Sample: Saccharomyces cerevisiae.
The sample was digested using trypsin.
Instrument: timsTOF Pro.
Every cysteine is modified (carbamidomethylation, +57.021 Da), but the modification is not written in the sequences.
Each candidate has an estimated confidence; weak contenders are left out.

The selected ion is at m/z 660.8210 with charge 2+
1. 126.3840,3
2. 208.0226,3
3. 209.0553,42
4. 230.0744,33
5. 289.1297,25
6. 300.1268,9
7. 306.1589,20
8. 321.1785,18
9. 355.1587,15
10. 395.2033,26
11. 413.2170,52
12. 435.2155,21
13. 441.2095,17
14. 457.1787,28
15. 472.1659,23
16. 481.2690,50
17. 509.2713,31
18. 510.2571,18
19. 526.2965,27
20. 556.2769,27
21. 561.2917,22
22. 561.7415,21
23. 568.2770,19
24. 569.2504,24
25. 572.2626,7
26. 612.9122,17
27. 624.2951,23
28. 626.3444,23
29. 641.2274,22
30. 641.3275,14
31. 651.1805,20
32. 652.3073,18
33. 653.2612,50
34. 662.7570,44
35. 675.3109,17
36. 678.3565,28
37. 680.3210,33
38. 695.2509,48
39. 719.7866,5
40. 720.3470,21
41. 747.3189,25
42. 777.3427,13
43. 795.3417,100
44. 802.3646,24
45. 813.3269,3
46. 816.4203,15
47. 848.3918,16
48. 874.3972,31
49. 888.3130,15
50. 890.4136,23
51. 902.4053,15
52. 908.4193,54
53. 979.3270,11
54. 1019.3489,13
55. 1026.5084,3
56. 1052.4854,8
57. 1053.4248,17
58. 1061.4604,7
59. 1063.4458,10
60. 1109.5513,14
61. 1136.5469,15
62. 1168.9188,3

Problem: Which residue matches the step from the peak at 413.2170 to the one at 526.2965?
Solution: A residue mass of 113.0841, that of leucine or isoleucine (L/I), matches the observed gap of 113.0795.

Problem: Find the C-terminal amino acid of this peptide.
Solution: Lysine, i.e. K.

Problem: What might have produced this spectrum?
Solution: NANLIDGSTNSSK
Match probability: 0.99

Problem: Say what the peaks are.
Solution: 795.3417: y8; 908.4193: y9; 413.2170: b4; 680.3210: y7; 509.2713: b5-NH3; 526.2965: b5; 395.2033: b4-H2O; 890.4136: y9-H2O; 624.2951: b6-NH3; 435.2155: y4; 568.2770: y11++; 321.1785: y3; 652.3073: precursor-NH3++; 641.3275: b6; 777.3427: y8-H2O; 300.1268: b3

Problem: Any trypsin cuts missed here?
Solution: Missed cleavages: none.

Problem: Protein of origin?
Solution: Factor arrest protein 10 (FAR10, Q06001), residues 30 to 42.